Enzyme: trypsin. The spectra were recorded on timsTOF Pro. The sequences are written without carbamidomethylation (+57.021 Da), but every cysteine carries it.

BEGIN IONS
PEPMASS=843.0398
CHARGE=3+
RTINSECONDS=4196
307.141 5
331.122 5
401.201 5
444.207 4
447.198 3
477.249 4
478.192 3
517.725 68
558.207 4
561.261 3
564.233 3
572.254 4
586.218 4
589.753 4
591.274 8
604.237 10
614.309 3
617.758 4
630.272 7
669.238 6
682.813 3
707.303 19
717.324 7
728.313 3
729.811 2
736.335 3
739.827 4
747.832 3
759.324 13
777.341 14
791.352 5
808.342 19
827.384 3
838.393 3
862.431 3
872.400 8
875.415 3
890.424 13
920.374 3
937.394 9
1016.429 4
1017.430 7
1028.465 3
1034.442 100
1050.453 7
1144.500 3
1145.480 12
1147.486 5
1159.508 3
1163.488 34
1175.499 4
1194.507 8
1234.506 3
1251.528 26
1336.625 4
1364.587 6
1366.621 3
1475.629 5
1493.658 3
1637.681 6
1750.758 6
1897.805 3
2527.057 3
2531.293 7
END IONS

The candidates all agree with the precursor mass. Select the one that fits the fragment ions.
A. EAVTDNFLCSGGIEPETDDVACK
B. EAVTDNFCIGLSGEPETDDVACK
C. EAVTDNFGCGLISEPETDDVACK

A = EAVTDNFLCSGGIEPETDDVACK. Matched ions (b and y): 18 for A, 15 for B and 14 for C.

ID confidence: firm
Assignments: y2 = 307.141, int(TDN) = 331.122, b4 = 401.201, y4 = 477.249, int(TDNF) = 478.192, y9^2 = 517.725, int(PETDD) = 558.207, b6 = 630.272, y6 = 707.303, b7-H2O = 759.324, b7 = 777.341, y7 = 808.342, a8 = 862.431, b8 = 890.424, y8-NH3 = 920.374, y8 = 937.394, y9-H2O = 1016.429, y9 = 1034.442, b9 = 1050.453, y10-H2O = 1145.480, y10 = 1163.488, b11 = 1194.507, b12-NH3 = 1234.506, b12 = 1251.528, b14 = 1493.658, y15 = 1637.681, y16 = 1750.758